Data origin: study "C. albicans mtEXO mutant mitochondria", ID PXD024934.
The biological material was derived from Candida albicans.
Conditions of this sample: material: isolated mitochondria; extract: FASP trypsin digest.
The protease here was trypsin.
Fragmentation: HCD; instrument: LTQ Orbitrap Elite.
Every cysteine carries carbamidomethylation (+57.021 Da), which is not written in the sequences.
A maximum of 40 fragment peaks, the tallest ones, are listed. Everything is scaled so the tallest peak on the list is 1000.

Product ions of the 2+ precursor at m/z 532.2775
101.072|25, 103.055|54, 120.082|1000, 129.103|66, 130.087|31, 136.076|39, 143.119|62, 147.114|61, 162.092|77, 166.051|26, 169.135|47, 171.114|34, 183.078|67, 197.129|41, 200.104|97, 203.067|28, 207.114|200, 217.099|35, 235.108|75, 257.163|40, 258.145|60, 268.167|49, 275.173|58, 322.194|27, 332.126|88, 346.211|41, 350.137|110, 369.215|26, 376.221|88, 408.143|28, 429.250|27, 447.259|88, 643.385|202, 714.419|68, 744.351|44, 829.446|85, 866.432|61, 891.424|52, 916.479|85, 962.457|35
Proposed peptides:
1. FSDAPVATQK (prob. 99%)
PTMs: none | Error: +5.5 ppm | Bonds covered: 8 of 9 | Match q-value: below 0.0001 | Protein match: Small ribosomal subunit protein uS5m (CAALFM_C110470WA, A0A1D8PEV9) | Protein's organism: Candida albicans | Neutral mass: 1062.540 Da
Peak identities: 147.114: y1; 275.173: y2; 376.221: y3; 447.259: y4; 643.385: y6; 322.194: y6(2+); 714.419: y7; 829.446: y8; 916.479: y9; 235.108: b2; 350.137: b3; 129.103: y1-H2O; 130.087: y1-NH3; 257.163: y2-H2O; 258.145: y2-NH3; 429.250: y4-H2O; 217.099: b2-H2O; 332.126: b3-H2O; 207.114: a2; 143.119: int VA-CO; 169.135: int PV-CO; 171.114: int VA; 197.129: int PV; 203.067: int SD; 268.167: int APV; 369.215: int PVAT; 101.072: immonium Q; 120.082: immonium F